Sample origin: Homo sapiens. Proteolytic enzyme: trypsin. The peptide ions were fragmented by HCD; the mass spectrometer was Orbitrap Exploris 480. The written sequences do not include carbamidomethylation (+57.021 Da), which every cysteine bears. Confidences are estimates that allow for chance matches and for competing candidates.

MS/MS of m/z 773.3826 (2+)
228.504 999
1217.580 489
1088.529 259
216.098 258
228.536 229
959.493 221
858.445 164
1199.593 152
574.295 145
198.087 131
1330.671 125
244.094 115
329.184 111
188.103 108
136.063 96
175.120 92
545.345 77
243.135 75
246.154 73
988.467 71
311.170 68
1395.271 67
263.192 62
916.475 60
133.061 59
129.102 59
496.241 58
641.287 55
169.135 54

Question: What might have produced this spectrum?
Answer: NTIEETGNLAEQAR - 99%

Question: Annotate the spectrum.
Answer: 175.120 is y1+; 188.103 is a2+; 198.087 is b2-H2O+; 216.098 is b2+; 243.135 is int. IE; 246.154 is y2+; 311.170 is b3-H2O+; 329.184 is b3+; 574.295 is y5+; 858.445 is y8+; 959.493 is y9+; 1088.529 is y10+; 1217.580 is y11+; 1330.671 is y12+

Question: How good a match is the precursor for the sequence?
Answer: The expected m/z is 773.3788, making the error +4.9 ppm.

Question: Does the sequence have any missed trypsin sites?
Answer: No.